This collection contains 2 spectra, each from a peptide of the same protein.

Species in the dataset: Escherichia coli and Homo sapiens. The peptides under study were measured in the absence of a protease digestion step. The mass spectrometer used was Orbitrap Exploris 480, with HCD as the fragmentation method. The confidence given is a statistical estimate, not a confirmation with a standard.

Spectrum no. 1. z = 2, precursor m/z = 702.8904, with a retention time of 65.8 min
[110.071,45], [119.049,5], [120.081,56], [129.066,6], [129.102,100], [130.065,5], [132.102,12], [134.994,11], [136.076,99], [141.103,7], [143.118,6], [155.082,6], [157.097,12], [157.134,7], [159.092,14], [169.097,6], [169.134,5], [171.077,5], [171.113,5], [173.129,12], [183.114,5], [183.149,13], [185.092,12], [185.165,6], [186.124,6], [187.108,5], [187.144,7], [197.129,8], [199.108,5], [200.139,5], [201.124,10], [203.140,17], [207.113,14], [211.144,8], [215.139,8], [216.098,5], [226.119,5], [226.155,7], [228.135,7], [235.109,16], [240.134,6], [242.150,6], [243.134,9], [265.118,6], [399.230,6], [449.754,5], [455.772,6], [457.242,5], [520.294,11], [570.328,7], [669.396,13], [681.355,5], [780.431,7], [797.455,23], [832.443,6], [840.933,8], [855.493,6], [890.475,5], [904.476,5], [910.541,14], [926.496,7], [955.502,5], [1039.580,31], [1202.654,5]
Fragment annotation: y1 +L (132.102); y2 +A (203.140); b2 +SP (185.092); b5 +SGK (457.242); b6 +L (570.328); b7 +V (669.396); b8 +Q (797.455); b8 2+ (399.230); b9 +I (910.541); b9 2+ (455.772); b10 +E (1039.580); b10 2+ (520.294); b11 +Y (1202.654); b8-NH3 (780.431); a2 (157.097); imm(Y) (136.076)
Top hit: SPSGKLVQIEYAL, 0.99

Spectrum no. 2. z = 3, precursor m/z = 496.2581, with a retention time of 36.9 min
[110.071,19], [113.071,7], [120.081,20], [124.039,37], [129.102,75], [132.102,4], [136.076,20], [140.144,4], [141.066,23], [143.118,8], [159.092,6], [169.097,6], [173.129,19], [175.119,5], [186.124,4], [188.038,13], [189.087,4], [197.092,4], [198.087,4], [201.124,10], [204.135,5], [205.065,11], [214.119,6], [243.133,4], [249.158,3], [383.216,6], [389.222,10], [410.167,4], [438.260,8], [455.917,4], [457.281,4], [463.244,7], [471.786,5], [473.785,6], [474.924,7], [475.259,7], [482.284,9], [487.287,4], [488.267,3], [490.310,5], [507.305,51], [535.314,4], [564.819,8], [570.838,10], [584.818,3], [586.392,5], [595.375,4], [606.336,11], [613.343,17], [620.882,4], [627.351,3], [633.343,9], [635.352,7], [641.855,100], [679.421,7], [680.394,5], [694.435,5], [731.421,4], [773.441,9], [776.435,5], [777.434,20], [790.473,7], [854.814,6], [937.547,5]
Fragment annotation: y3 +HRA (383.216); y4 +V (482.284); y5 +L (595.375); y6 +V (694.435); y8 2+ +YR (507.305); y9 2+ +D (564.819); y10 2+ +P (613.343); y11 2+ +G (641.855); b2 +GM(ox) (205.065); y11-NH3 2+ (633.343); b2-CH4SO (141.066); b3-CH4SO (198.087); b5-CH4SO (410.167); prec-CH4SO 3+ (474.924); imm(H) (110.071); imm(Y) (136.076); prec-CH4SO 3+ iso1 (475.259)
Top hit: GM(ox)GPDYRVLVHRA, 0.99

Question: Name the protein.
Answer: Proteasome subunit alpha type-2 (PSMA2, P25787, Homo sapiens).

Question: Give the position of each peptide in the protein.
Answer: SPSGKLVQIEYAL (14-26), GMGPDYRVLVHRA (78-90).

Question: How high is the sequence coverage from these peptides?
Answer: The sequence coverage is 26 of 234 residues, equal to 11%.